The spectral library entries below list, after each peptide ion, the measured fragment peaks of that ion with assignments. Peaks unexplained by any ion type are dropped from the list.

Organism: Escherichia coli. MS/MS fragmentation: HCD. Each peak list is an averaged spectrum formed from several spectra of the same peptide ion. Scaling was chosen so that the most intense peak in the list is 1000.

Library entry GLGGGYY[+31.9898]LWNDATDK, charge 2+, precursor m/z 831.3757
[129.103,288] y1-H2O
[136.076,690] imm(Y)
[143.118,1000] a2
[147.113,301] y1
[159.092,257] imm(W)
[171.113,551] b2
[228.135,178] b3
[244.130,563] y2-H2O
[245.130,194] y2-H2O isotope
[262.140,220] y2
[285.157,151] b4
[335.135,146] int(GGGY)
[342.179,221] b5
[363.187,326] y3
[434.225,342] y4
[477.248,448] a6
[487.229,171] b6-H2O
[505.242,289] b6
[549.250,305] y5
[663.296,613] y6
[849.373,683] y7
[962.461,416] y8
[1157.507,125] y9
Chance of being right: 99%

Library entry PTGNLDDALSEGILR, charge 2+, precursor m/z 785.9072
[171.111,497] a2
[172.071,112] int(GN)
[175.117,579] y1
[183.112,100] int(LS-H2O)
[199.105,390] b2
[201.122,196] int(LS)
[229.116,158] int(LD)
[238.117,171] b3-H2O
[288.201,147] y2
[370.168,296] b4
[458.303,387] y4
[587.348,221] y5
[598.284,218] b6
[674.375,611] y6
[777.384,208] parent-NH3^2
[858.496,821] y8
[973.521,888] y9
[1070.536,157] y10-H2O
[1088.543,1000] y10
[1201.629,333] y11
[1315.660,170] y12
[1355.659,129] y13-NH3
[1372.690,635] y13
[1473.743,231] y14
[1474.760,279] y14 isotope
Chance of being right: 99%

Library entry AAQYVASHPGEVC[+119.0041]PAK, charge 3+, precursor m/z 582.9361
[110.070,126] imm(H)
[115.085,318] a2
[129.101,86] y1-H2O
[130.085,46] y1-NH3
[136.074,85] imm(Y)
[143.080,266] b2
[147.111,132] y1
[200.101,95] int(AQ)
[225.096,96] int(SH)
[271.137,265] b3
[296.132,129] int(ASH)
[315.199,224] y3
[395.200,73] int(VASH)
[434.200,90] b4
[460.199,203] y8^2
[519.724,51] y9-H2O^2
[528.728,140] y9^2
[537.211,97] y4
[572.244,160] y10^2
[607.762,640] y11^2
[636.279,51] y5
[657.296,576] y12^2
[738.826,644] y13^2
[793.850,83] y14-H2O^2
[794.342,287] y14-NH3^2
[802.853,94] y14^2
[822.344,125] y7
[919.390,1000] y8
[1056.443,86] y9
[1143.474,78] y10
[1214.517,118] y11
Chance of being right: 99%